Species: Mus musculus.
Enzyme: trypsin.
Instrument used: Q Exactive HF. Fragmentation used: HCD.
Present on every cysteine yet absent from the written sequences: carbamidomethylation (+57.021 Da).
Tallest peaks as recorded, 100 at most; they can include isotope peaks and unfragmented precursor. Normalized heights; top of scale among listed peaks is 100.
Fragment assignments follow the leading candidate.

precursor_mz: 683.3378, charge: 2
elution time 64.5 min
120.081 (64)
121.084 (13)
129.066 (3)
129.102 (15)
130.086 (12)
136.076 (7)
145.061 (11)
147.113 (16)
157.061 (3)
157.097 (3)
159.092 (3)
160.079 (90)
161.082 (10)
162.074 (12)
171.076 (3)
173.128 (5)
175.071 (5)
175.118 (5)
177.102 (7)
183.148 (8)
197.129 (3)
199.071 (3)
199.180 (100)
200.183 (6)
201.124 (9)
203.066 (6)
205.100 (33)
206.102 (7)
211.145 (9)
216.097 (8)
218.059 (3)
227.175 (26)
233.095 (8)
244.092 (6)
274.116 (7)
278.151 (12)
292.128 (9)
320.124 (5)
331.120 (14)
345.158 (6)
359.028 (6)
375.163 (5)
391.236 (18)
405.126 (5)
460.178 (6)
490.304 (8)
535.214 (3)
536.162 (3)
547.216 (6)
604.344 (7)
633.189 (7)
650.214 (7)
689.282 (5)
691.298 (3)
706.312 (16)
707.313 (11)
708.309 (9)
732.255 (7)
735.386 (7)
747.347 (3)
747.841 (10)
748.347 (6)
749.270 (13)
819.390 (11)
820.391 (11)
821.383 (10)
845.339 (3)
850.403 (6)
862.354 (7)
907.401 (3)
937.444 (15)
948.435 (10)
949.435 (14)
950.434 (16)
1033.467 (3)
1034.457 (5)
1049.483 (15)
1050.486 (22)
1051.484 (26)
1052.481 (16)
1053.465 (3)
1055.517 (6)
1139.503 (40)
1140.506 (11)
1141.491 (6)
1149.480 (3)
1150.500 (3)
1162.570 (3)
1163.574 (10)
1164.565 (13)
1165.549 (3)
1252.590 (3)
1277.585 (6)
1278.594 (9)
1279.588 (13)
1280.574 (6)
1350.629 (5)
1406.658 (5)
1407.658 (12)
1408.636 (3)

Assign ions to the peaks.
129.102 is y1-H2O, 130.086 is y1-NH3, 147.113 is y1, 199.180 is a2, 200.183 is a2 isotope, 227.175 is b2, 278.151 is y2, 345.158 is internal MNV, 391.236 is y3, 405.126 is internal SDSD, 490.304 is y4, 604.344 is y5, 735.386 is y6, 850.403 is y7, 937.444 is y8, 1034.457 is y9-H2O, 1139.503 is y10, 1140.506 is y10 isotope, 1252.590 is y11

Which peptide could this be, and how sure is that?
LLSDSDMNVLMK (very strong)

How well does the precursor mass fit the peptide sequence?
The m/z calculates to 683.3413, so the error is -5.1 ppm.

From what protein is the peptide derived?
Armadillo repeat-containing protein 8 (Armc8, Q9DBR3), residues 519 to 530.

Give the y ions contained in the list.
y1, y2, y3, y4, y5, y6, y7, y8, y10 and y11.

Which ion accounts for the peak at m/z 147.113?
m/z 147.113 is labelled y1, which refers to the last residue (K), charge 1+.